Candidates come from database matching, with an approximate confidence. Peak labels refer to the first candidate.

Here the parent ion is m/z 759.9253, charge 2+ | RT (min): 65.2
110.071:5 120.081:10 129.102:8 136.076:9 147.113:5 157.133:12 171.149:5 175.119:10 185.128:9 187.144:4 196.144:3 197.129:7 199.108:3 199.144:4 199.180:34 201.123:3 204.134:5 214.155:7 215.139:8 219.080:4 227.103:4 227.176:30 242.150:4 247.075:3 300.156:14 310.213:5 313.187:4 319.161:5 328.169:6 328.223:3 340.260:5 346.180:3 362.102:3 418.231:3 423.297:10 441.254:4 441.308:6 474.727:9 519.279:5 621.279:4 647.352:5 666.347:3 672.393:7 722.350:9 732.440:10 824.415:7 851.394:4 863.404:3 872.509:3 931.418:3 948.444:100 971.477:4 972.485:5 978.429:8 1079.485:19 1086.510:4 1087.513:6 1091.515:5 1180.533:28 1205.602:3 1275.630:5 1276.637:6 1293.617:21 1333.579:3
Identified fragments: y1 = 147.113, y6 = 672.393, y8 = 872.509, b2 = 199.144, y1-18 = 129.102, a2 = 171.149, immonium Y = 136.076
Peptide call: VVEYGVSIPEVSLK [0.50]
Neutral mass: 1517.836 Da

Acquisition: Digestion enzyme: trypsin. Spectra from Orbitrap Exploris 480, fragmentation method HCD.